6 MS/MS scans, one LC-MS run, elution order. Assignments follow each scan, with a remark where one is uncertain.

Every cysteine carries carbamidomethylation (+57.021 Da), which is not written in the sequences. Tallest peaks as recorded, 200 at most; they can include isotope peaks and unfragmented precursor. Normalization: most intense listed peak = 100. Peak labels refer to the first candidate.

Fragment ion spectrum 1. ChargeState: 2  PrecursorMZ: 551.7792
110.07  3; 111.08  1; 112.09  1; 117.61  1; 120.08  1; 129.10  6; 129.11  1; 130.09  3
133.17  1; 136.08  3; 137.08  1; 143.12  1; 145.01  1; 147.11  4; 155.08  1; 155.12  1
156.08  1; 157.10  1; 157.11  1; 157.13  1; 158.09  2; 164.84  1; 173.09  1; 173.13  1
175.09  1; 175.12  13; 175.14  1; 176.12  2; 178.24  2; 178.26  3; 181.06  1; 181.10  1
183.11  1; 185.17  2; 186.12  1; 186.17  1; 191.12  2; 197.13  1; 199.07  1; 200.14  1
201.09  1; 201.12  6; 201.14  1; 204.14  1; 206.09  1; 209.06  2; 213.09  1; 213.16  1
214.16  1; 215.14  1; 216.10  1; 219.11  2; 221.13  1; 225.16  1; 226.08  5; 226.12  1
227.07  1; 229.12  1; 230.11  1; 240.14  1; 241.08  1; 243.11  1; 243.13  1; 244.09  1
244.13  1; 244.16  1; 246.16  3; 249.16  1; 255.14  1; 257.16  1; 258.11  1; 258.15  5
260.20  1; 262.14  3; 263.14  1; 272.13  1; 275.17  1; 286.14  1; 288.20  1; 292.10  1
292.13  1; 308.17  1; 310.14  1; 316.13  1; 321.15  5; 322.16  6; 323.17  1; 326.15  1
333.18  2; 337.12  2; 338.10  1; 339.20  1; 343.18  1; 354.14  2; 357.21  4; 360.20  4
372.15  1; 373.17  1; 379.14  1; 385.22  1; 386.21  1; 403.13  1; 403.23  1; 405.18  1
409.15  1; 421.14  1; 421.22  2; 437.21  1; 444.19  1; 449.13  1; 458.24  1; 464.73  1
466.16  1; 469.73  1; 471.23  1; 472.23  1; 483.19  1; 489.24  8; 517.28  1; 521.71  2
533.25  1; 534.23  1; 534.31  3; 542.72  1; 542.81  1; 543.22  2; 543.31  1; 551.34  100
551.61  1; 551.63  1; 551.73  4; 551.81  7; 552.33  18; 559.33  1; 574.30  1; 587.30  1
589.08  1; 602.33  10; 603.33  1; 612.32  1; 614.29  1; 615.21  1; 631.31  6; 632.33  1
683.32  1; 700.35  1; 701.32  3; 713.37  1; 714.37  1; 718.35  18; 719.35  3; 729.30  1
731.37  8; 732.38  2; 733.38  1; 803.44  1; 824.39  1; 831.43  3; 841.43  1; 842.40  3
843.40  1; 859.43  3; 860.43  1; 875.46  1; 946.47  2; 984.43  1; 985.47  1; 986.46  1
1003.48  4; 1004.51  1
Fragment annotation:
| m/z | ion |
|---|---|
| 147.11 | y(1) |
| 275.17 | y(2) |
| 403.23 | y(3) |
| 517.28 | y(4) |
| 574.30 | y(5) |
| 631.31 | y(6) |
| 718.35 | y(7) |
| 831.43 | y(8) |
| 946.47 | y(9) |
| 1003.48 | y(10) |
| 157.10 | b(2) |
| 272.13 | b(3) |
| 130.09 | y(1)-NH3 |
| 257.16 | y(2)-H2O |
| 258.15 | y(2)-NH3 |
| 385.22 | y(3)-H2O |
| 386.21 | y(3)-NH3 |
| 614.29 | y(6)-NH3 |
| 700.35 | y(7)-H2O |
| 701.32 | y(7)-NH3 |
| 464.73 | y(9)-H2O++ |
| 985.47 | y(10)-H2O |
| 986.46 | y(10)-NH3 |
| 129.10 | a(2) |
| 244.13 | a(3) |
| 316.13 | int SGGN |
| 373.17 | int GN[Deamidated]LS |
| 719.35 | y(7) M+1 |
Peptide matches: {"VGN[Deamidated]LSGGNQQK": 0.99}

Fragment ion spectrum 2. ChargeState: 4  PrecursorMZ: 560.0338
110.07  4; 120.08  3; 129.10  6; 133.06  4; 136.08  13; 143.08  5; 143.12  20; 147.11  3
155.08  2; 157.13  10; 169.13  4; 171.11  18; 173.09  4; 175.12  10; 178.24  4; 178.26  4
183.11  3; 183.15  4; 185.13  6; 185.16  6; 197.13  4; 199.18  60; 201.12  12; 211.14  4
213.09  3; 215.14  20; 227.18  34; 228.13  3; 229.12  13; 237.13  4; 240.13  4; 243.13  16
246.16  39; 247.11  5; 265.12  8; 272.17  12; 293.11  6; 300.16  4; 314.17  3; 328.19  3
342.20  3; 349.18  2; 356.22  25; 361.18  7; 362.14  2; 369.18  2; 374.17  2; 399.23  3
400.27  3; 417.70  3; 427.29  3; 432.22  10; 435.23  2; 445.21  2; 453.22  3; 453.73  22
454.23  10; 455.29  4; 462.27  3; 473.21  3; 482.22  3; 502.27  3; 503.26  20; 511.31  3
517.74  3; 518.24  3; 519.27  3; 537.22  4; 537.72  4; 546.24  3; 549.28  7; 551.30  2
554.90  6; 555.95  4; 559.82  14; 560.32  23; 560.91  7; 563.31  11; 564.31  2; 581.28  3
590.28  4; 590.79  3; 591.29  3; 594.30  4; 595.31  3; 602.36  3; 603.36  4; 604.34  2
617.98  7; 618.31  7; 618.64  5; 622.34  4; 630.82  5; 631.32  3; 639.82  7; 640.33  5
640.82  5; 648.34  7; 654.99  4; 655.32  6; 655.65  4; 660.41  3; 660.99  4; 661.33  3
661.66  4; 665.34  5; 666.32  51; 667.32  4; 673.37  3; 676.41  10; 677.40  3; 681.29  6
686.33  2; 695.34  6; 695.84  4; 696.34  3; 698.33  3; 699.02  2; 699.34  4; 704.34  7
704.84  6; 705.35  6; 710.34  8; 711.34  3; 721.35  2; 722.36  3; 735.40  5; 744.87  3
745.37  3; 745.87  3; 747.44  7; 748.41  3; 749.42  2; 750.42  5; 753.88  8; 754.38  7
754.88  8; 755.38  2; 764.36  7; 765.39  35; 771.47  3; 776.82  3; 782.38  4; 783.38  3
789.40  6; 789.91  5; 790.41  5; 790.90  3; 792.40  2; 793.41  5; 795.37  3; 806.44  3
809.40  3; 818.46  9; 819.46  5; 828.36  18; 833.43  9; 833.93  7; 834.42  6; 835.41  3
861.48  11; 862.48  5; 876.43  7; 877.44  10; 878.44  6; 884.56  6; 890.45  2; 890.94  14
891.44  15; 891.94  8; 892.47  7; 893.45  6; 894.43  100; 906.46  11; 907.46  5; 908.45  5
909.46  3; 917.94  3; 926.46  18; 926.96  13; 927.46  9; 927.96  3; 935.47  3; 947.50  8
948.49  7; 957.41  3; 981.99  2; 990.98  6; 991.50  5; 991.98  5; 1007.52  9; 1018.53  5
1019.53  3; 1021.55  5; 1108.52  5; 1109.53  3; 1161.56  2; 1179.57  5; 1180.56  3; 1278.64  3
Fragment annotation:
| m/z | ion |
|---|---|
| 175.12 | y(1) |
| 272.17 | y(2) |
| 435.23 | y(3) |
| 549.28 | y(4) |
| 648.34 | y(5) |
| 818.46 | y(7) |
| 947.50 | y(8) |
| 1018.53 | y(9) |
| 833.43 | y(15)++ |
| 555.95 | y(15)+++ |
| 890.94 | y(16)++ |
| 594.30 | y(16)+++ |
| 926.46 | y(17)++ |
| 617.98 | y(17)+++ |
| 990.98 | y(18)++ |
| 660.99 | y(18)+++ |
| 722.36 | y(20)+++ |
| 143.08 | b(2) |
| 917.94 | y(17)-NH3++ |
| 935.47 | b(10)-NH3 |
| 110.07 | immonium H |
| 136.08 | immonium Y |
| 618.31 | y(17)+++ M+1 |
| 618.64 | y(17)+++ M+2 |
| 661.33 | y(18)+++ M+1 |
| 661.66 | y(18)+++ M+2 |
| 819.46 | y(7) M+1 |
| 833.93 | y(15)++ M+1 |
| 891.44 | y(16)++ M+1 |
| 891.94 | y(16)++ M+2 |
| 926.96 | y(17)++ M+1 |
| 927.46 | y(17)++ M+2 |
| 927.96 | y(17)++ M+3 |
| 1019.53 | y(9) M+1 |
Peptide matches: {"AALEAN[Deamidated]GARPEHAEGLVNYPR as its M+1 isotope": 0.75, "another sequence or form": 0.25}

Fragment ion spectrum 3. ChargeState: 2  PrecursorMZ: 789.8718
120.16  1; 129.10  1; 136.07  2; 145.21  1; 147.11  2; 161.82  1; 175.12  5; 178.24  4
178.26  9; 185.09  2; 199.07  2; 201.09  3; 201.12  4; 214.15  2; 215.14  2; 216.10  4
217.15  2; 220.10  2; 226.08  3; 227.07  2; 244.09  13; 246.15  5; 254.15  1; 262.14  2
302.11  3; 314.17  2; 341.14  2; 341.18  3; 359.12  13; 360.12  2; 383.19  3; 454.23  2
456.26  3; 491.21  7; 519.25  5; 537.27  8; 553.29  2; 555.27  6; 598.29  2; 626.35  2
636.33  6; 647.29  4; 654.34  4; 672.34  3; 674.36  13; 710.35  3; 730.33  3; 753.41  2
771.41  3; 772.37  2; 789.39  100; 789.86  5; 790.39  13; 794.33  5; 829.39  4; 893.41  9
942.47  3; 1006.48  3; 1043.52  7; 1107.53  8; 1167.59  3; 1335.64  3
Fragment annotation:
| m/z | ion |
|---|---|
| 147.11 | y(1) |
| 262.14 | y(2) |
| 491.21 | y(4) |
| 647.29 | y(6) |
| 794.33 | y(7) |
| 893.41 | y(8) |
| 1006.48 | y(9) |
| 1107.53 | y(10) |
| 1335.64 | y(12) |
| 244.09 | b(2) |
| 359.12 | b(3) |
| 129.10 | y(1)-H2O |
| 730.33 | y(7)-CH4SO |
| 1043.52 | y(10)-CH4SO |
| 226.08 | b(2)-H2O |
| 227.07 | b(2)-NH3 |
| 216.10 | a(2) |
| 789.86 | precursor++ |
| 360.12 | b(3) M+1 |
Peptide matches: {"NEDITIVM[Oxidation]GVNN[Deamidated]DK": 0.80, "NEDITIVM[Oxidation]GVN[Deamidated]NDK": 0.20}

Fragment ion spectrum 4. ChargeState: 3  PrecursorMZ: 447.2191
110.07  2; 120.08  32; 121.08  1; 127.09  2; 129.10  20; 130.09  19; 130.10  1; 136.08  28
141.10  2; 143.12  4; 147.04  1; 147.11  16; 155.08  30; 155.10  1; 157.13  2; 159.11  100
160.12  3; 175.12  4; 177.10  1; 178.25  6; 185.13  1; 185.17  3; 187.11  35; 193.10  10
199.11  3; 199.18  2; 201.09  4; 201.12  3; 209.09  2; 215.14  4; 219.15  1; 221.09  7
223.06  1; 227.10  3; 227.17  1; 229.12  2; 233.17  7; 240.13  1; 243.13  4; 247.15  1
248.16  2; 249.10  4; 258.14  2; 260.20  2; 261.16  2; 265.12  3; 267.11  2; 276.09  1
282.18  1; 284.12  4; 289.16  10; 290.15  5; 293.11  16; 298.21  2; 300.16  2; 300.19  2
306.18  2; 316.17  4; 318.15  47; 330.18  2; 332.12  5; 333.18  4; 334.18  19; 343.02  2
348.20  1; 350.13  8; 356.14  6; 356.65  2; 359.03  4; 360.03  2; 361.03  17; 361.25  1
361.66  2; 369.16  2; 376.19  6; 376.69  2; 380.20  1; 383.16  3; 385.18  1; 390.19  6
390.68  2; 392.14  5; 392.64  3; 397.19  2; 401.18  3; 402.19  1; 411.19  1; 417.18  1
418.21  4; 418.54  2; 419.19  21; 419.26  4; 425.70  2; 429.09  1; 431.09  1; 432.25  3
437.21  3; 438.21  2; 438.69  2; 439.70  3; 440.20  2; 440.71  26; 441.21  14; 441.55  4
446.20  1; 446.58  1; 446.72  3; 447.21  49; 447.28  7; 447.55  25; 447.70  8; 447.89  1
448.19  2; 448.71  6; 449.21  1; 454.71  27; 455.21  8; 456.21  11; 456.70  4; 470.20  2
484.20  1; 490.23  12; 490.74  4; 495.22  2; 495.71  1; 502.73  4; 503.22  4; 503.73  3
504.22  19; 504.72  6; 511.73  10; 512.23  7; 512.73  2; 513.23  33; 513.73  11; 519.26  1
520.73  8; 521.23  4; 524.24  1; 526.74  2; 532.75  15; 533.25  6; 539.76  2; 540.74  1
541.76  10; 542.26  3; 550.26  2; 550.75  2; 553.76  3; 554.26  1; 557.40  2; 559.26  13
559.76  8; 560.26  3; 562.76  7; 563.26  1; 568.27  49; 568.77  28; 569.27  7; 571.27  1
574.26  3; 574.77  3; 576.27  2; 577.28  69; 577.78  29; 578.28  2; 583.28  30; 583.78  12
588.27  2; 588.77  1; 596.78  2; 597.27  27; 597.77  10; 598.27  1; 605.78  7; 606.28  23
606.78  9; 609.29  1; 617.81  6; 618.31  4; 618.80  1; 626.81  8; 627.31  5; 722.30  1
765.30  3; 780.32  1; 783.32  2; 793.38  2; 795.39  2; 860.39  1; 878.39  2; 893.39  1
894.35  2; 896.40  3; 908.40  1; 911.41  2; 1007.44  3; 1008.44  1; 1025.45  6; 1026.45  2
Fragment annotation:
| m/z | ion |
|---|---|
| 147.11 | y(1) |
| 333.18 | y(3) |
| 911.41 | y(8) |
| 456.21 | y(8)++ |
| 520.73 | y(9)++ |
| 577.28 | y(10)++ |
| 385.18 | y(10)+++ |
| 626.81 | y(11)++ |
| 418.21 | y(11)+++ |
| 187.11 | b(2) |
| 300.19 | b(3) |
| 908.40 | b(8) |
| 129.10 | y(1)-H2O |
| 130.09 | y(1)-NH3 |
| 258.14 | y(2)-H2O |
| 780.32 | y(7)-H2O |
| 511.73 | y(9)-H2O++ |
| 568.27 | y(10)-H2O++ |
| 617.81 | y(11)-H2O++ |
| 282.18 | b(3)-H2O |
| 159.11 | a(2) |
| 130.10 | y(1)-H2O M+1 |
| 160.12 | a(2) M+1 |
| 418.54 | y(11)+++ M+1 |
| 512.23 | y(9)-H2O++ M+1 |
| 521.23 | y(9)++ M+1 |
| 568.77 | y(10)-H2O++ M+1 |
| 569.27 | y(10)-H2O++ M+2 |
| 577.78 | y(10)++ M+1 |
| 578.28 | y(10)++ M+2 |
| 618.31 | y(11)-H2O++ M+1 |
| 627.31 | y(11)++ M+1 |
Peptide matches: {"SVLELAQEVGEK, carrying a calcium ion in place of two protons (+37.947 Da) at an undetermined site": 0.90}

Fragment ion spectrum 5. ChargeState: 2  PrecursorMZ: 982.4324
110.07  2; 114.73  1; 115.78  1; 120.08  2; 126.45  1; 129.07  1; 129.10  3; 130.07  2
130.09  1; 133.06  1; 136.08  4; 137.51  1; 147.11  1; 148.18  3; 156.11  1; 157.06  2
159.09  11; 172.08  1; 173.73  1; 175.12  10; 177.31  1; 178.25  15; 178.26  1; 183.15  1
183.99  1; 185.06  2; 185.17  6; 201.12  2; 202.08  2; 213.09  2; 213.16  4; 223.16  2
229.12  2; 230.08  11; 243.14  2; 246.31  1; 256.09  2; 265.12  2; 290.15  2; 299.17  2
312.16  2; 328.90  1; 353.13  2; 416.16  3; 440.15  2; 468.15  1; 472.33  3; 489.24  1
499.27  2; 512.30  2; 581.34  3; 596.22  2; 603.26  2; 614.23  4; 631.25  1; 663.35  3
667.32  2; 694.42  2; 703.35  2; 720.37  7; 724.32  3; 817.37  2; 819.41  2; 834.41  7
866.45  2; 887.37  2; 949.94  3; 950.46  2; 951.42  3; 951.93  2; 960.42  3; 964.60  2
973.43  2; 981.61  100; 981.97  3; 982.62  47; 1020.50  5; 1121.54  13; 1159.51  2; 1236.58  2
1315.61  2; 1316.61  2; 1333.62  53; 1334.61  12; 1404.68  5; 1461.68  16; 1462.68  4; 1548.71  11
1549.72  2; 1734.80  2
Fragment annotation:
| m/z | ion |
|---|---|
| 175.12 | y(1) |
| 290.15 | y(2) |
| 663.35 | y(5) |
| 720.37 | y(6) |
| 834.41 | y(7) |
| 1020.50 | y(8) |
| 1121.54 | y(9) |
| 1236.58 | y(10) |
| 1333.62 | y(11) |
| 667.32 | y(11)++ |
| 1404.68 | y(12) |
| 1461.68 | y(13) |
| 1548.71 | y(14) |
| 1734.80 | y(15) |
| 230.08 | b(2) |
| 416.16 | b(3) |
| 631.25 | b(6) |
| 703.35 | y(6)-NH3 |
| 817.37 | y(7)-NH3 |
| 1315.61 | y(11)-H2O |
| 1316.61 | y(11)-NH3 |
| 614.23 | b(6)-NH3 |
| 202.08 | a(2) |
| 603.26 | a(6) |
| 973.43 | precursor-H2O++ |
| 129.07 | int GA |
| 201.12 | int LD-CO |
| 213.09 | int PD |
| 229.12 | int LD |
| 136.08 | immonium Y |
| 159.09 | immonium W |
| 1334.61 | y(11) M+1 |
| 1462.68 | y(13) M+1 |
| 1549.72 | y(14) M+1 |
Peptide matches: {"NN[Deamidated]WSGAPDTWNGPYLDR": 0.75, "N[Deamidated]NWSGAPDTWNGPYLDR": 0.25}

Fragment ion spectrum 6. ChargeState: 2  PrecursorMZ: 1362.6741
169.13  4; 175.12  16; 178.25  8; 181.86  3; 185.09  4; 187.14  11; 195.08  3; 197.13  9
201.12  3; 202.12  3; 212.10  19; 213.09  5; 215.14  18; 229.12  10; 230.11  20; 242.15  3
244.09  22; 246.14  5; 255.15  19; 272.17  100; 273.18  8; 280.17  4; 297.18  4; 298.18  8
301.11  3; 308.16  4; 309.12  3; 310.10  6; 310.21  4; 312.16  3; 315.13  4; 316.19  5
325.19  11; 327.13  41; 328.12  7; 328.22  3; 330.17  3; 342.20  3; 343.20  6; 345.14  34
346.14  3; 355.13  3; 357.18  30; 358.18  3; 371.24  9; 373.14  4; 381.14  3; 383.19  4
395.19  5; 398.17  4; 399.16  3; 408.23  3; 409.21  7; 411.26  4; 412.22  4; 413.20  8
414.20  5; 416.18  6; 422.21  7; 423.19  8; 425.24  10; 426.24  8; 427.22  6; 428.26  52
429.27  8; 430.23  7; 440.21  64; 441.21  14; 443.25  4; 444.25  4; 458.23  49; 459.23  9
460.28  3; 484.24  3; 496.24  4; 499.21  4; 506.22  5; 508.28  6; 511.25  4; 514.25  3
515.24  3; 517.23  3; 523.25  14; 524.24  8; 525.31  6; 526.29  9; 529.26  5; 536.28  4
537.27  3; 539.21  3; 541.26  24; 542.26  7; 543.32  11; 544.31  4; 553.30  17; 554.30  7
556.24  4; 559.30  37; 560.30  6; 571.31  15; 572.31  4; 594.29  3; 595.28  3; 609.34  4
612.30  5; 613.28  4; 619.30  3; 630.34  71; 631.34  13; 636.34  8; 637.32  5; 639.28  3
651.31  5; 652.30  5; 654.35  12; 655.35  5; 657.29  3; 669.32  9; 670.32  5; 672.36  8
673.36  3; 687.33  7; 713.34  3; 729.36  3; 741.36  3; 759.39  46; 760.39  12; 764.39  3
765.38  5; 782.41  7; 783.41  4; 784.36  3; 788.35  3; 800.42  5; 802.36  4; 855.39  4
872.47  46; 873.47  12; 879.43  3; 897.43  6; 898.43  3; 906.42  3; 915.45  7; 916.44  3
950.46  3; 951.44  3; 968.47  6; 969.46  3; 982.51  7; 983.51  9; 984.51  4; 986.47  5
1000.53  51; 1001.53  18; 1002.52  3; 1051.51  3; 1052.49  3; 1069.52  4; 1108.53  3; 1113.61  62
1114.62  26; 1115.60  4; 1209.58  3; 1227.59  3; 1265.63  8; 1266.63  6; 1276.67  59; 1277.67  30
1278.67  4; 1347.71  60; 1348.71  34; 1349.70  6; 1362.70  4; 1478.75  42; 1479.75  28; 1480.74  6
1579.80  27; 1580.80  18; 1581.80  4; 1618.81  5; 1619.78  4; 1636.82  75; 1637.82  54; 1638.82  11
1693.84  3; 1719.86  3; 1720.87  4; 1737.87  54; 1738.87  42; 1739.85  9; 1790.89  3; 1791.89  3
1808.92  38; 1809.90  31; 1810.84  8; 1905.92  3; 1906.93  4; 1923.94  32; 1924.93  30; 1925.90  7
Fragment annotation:
| m/z | ion |
|---|---|
| 175.12 | y(1) |
| 272.17 | y(2) |
| 371.24 | y(3) |
| 428.26 | y(4) |
| 559.30 | y(5) |
| 630.34 | y(6) |
| 759.39 | y(7) |
| 872.47 | y(8) |
| 1000.53 | y(9) |
| 1113.61 | y(10) |
| 1276.67 | y(11) |
| 1347.71 | y(12) |
| 1478.75 | y(13) |
| 1579.80 | y(14) |
| 1636.82 | y(15) |
| 1737.87 | y(16) |
| 1808.92 | y(17) |
| 1923.94 | y(18) |
| 229.12 | b(2) |
| 357.18 | b(3) |
| 458.23 | b(4) |
| 571.31 | b(5) |
| 672.36 | b(6) |
| 800.42 | b(7) |
| 915.45 | b(8) |
| 255.15 | y(2)-NH3 |
| 982.51 | y(9)-H2O |
| 983.51 | y(9)-NH3 |
| 1618.81 | y(15)-H2O |
| 1719.86 | y(16)-H2O |
| 1790.89 | y(17)-H2O |
| 1905.92 | y(18)-H2O |
| 440.21 | b(4)-H2O |
| 553.30 | b(5)-H2O |
| 654.35 | b(6)-H2O |
| 782.41 | b(7)-H2O |
| 897.43 | b(8)-H2O |
| 968.47 | b(9)-H2O |
| 969.46 | b(9)-NH3 |
| 1069.52 | b(10)-H2O |
| 1227.59 | b(12)-H2O |
| 201.12 | a(2) |
| 430.23 | a(4) |
| 543.32 | a(5) |
| 169.13 | int VP-CO |
| 187.14 | int TL-CO |
| 197.13 | int VP |
| 202.12 | int QT-CO |
| 212.10 | int QT-H2O |
| 215.14 | int TL |
| 230.11 | int QT |
| 242.15 | int LQ |
| 244.09 | int DQ |
| 298.18 | int TLT-H2O |
| 315.13 | int QDA |
| 316.19 | int TLT |
| 325.19 | int QTL-H2O |
| 327.13 | int DQT-H2O |
| 343.20 | int QTL |
| 345.14 | int DQT |
| 416.18 | int TQDA |
| 273.18 | y(2) M+1 |
| 346.14 | int DQT M+1 |
| 358.18 | b(3) M+1 |
| 429.27 | y(4) M+1 |
| 459.23 | b(4) M+1 |
| 554.30 | b(5)-H2O M+1 |
| 560.30 | y(5) M+1 |
| 572.31 | b(5) M+1 |
| 631.34 | y(6) M+1 |
| 760.39 | y(7) M+1 |
| 783.41 | b(7)-H2O M+1 |
| 873.47 | y(8) M+1 |
| 898.43 | b(8)-H2O M+1 |
| 984.51 | y(9)-NH3 M+1 |
| 1001.53 | y(9) M+1 |
| 1114.62 | y(10) M+1 |
| 1277.67 | y(11) M+1 |
| 1278.67 | y(11) M+2 |
| 1348.71 | y(12) M+1 |
| 1479.75 | y(13) M+1 |
| 1480.74 | y(13) M+2 |
| 1580.80 | y(14) M+1 |
| 1581.80 | y(14) M+2 |
| 1637.82 | y(15) M+1 |
| 1638.82 | y(15) M+2 |
| 1720.87 | y(16)-H2O M+1 |
| 1738.87 | y(16) M+1 |
| 1791.89 | y(17)-H2O M+1 |
| 1906.93 | y(18)-H2O M+1 |
Peptide matches: {"IDQTLTQDATGTMAYLQLEAMGVPR as its M+1 isotope": 0.99}

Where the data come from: In terms of species, the sample is from Moorella thermoacetica ATCC 39073. Recorded for this sample: strain: ATCC 39073. Proteolysis: trypsin. Acquired on Orbitrap Fusion Lumos with HCD.